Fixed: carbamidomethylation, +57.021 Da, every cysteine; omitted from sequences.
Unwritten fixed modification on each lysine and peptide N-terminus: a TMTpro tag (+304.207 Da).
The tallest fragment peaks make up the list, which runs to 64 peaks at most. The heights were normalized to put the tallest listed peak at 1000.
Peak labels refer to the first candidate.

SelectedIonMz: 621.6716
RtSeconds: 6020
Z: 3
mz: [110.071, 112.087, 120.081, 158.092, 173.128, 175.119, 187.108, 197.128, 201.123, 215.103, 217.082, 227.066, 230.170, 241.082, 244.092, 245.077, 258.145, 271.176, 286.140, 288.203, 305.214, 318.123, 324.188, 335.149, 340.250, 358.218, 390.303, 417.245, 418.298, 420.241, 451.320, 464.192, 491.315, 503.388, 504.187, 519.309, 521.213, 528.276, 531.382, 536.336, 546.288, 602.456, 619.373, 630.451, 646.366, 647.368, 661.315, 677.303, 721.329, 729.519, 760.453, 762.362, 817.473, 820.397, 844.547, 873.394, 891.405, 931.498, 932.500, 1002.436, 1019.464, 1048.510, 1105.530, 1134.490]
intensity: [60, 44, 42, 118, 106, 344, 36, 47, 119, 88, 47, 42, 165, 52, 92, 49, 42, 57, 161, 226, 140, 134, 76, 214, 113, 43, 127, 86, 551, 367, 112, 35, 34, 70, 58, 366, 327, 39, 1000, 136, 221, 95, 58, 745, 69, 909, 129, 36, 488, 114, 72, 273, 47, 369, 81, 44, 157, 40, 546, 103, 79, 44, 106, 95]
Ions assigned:
y1	175.119
y2	288.203
y3	417.245
y4	546.288
y5	661.315
y6	762.362
y7	891.405
y8	1019.464
y9	1134.490
b1	418.298
b2	531.382
b3	630.451
b4	729.519
b5	844.547
y1-NH3	158.092
y2-NH3	271.176
y4-H2O	528.276
y7-H2O	873.394
y8-NH3	1002.436
a1	390.303
a2	503.388
a3	602.456
int(VD-CO)	187.108
int(VD)	215.103
int(TD)	217.082
int(DE-H2O)	227.066
int(DQ)	244.092
int(DE)	245.077
immonium R-NH3	112.087
intact tag	305.214
Proposed sequence: LLVVDQETDEELR (99%)
Matched intensity: 49% | Bond coverage: 12 of 12 | Protein match: Na(+)/H(+) exchange regulatory cofactor NHE-RF2 (NHERF2, Q15599) | Species: Homo sapiens | Neutral mass: 1861.993 Da | Stretches of unproven order: none

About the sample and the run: The sample was taken from Homo sapiens. Proteins were proteolysed with trypsin. The fragmentation method was HCD, and the measurements were made on Orbitrap Exploris 480.